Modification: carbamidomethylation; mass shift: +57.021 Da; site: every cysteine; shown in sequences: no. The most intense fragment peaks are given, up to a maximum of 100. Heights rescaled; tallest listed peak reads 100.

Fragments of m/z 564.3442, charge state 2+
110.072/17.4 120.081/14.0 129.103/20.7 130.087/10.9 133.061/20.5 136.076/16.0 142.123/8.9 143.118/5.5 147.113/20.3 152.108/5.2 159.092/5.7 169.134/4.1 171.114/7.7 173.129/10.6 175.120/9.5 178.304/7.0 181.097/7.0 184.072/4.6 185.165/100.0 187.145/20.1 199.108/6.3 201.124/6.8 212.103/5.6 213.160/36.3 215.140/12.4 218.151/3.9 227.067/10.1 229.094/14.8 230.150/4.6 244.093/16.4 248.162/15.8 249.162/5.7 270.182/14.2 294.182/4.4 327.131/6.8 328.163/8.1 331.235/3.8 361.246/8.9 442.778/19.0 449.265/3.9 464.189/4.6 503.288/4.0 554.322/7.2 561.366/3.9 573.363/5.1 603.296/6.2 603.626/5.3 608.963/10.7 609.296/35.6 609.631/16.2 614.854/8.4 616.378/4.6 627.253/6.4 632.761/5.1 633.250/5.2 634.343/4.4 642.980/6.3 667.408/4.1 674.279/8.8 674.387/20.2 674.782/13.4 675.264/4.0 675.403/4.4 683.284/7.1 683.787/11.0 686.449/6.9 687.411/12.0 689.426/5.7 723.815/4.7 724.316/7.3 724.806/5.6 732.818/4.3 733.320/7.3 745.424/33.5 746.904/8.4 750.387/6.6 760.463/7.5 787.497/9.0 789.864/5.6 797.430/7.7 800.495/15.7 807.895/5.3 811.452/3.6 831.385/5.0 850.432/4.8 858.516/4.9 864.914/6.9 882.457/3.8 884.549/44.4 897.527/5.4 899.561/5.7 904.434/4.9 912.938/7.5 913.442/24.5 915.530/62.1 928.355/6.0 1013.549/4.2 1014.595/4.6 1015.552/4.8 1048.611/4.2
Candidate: LVGLAGSELIR - 98%
Mods: none | Calculated mass: 1126.6710 Da | Matched intensity: 26% | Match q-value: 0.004 | Residues the ladder does not order: G6-I10
Ion assignments: y1+ 175.120, a2+ 185.165, b2+ 213.160, b3+ 270.182, y9-H2O++ 449.265, y6+ 674.387, y7+ 745.424, y9-H2O+ 897.527, y9+ 915.530, y10+ 1014.595
Likely also present: NNVLALGDLAK (2+, m/z 564.32): y1+ 147.113, y2+ 218.151, b2+ 229.094, b3+ 328.163, y3+ 331.235, y5+ 503.288, y7+ 687.411, y8+ 800.495, y9+ 899.561

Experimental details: The proteins underwent trypsin digestion. MS/MS on Orbitrap Fusion Lumos, fragmentation by HCD.